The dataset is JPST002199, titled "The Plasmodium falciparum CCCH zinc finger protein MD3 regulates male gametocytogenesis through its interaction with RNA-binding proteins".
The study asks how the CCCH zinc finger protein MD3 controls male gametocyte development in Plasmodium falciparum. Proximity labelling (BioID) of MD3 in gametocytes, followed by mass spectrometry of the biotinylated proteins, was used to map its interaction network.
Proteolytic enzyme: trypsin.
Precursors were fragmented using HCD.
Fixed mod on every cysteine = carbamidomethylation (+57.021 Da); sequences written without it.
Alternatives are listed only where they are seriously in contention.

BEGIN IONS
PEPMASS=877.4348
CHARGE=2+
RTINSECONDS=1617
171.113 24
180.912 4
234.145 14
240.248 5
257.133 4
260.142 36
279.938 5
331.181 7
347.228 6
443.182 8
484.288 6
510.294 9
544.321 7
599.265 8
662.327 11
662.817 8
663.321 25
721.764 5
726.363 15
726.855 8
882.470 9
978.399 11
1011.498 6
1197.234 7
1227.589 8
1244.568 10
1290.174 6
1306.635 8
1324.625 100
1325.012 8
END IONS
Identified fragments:
ion	m/z
y2	234.145
y3	347.228
y4	510.294
y6	726.363
y8	882.470
y9	1011.498
y11	1227.589
y12	1324.625
y12++	662.817
y13++	726.855
b2	171.113
b12	1244.568
y12-H2O	1306.635
int. MK	260.142
int. AMK	331.181
int. PSEEGV	599.265
Candidate sequences: {"VAMKPSEEGVSEYLSK": "99%"}
Mods: none
Elemental formula: C76H124N18O27S
Calculated monoisotopic mass: 1752.8604 Da
Error: -3.1 ppm
Intensity explained: 71%
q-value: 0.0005
Precursor neutral mass: 1752.855 Da
Residues whose order the peaks leave open: V1-A2, S6-E7, G9-V10, S11-E12, S15-K16